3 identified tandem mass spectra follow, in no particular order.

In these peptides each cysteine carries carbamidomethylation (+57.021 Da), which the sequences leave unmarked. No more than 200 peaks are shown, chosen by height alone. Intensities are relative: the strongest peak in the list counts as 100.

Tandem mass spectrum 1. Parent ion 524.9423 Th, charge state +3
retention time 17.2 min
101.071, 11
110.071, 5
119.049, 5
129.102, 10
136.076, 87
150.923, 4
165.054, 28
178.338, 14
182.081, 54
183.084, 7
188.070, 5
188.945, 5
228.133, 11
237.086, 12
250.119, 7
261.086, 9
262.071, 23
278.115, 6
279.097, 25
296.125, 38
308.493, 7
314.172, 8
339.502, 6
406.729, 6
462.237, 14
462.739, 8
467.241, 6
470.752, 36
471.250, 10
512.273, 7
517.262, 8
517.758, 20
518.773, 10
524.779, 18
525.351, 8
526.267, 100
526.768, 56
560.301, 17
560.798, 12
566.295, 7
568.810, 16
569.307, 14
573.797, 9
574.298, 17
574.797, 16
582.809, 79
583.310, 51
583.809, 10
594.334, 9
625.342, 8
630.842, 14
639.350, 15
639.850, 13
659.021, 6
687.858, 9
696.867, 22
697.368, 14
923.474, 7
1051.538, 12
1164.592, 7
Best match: SKQHLGGSQQLLNY
Reliability: probable
PTMs: none; Monoisotopic mass: 1571.8056 Da; Bonds covered: 5 of 13; Peptide ends: one end was not made by the enzyme
Peak labels:
ion	m/z
y1	182.081
y2	296.125
b5	594.334
b9	923.474
b9++	462.237
b11++	582.809
b12++	639.350
y2-H2O	278.115
y2-NH3	279.097
b10-H2O++	517.262
b10-NH3++	517.758
b11-H2O++	573.797
b11-NH3++	574.298
b12-NH3++	630.842
b13-NH3++	687.858
LN internal	228.133
imm. Q	101.071
imm. H	110.071
imm. Y	136.076
y1 iso1	183.084
b9++ iso1	462.739
b11-NH3++ iso1	574.797
b11++ iso1	583.310
b11++ iso2	583.809
b12++ iso1	639.850

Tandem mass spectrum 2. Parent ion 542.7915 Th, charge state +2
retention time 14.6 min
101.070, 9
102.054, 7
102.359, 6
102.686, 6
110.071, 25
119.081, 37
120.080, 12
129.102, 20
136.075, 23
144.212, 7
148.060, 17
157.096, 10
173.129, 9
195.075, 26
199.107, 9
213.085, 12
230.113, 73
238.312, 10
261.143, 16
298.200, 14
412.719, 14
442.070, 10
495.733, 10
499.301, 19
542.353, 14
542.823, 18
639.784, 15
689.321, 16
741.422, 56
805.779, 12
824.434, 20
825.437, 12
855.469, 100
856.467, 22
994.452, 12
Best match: TQNPRVQLE
Reliability: secure
PTMs: none; Monoisotopic mass: 1083.5673 Da; Bonds covered: 4 of 8; Peptide ends: one end was not made by the enzyme
Peak labels:
ion	m/z
y1	148.060
y2	261.143
y6	741.422
y7	855.469
b2	230.113
b7	824.434
b7++	412.719
b2-NH3	213.085
imm. Q	101.070
imm. E	102.054
b7 iso1	825.437
y7 iso1	856.467

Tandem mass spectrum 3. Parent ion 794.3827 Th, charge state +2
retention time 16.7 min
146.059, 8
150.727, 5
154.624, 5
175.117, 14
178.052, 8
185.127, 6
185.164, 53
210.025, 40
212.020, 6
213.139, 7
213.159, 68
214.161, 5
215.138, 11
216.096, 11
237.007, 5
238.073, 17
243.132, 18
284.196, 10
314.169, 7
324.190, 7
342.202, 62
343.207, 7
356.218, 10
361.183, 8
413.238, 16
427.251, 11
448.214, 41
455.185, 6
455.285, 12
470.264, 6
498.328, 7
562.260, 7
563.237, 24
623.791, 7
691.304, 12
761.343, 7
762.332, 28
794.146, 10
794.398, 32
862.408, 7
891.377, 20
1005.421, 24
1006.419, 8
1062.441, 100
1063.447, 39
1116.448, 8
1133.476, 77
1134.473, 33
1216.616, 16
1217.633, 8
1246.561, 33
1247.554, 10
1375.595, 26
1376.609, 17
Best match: VLELAGNEAQN[Deamidated]SGER
Reliability: probable
PTMs: deamidation on N11; Monoisotopic mass: 1586.7536 Da; Bonds covered: 12 of 14
Peak labels:
ion	m/z
y1	175.117
y3	361.183
y4	448.214
y5	563.237
y6	691.304
y7	762.332
y8	891.377
y9	1005.421
y10	1062.441
y11	1133.476
y12	1246.561
y12++	623.791
y13	1375.595
b2	213.159
b3	342.202
b4	455.285
y11-NH3	1116.448
b3-H2O	324.190
a2	185.164
LA internal	185.127
LE-CO internal	215.138
LE internal	243.132
ELA internal	314.169
LEL internal	356.218
LELA internal	427.251
b2 iso1	214.161
b3 iso1	343.207
y9 iso1	1006.419
y10 iso1	1063.447
y11 iso1	1134.473
y12 iso1	1247.554
y13 iso1	1376.609

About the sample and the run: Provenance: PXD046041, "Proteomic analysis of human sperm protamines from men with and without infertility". Organism of origin: Homo sapiens. The digest was prepared with trypsin. Acquisition was done on Orbitrap Fusion Lumos.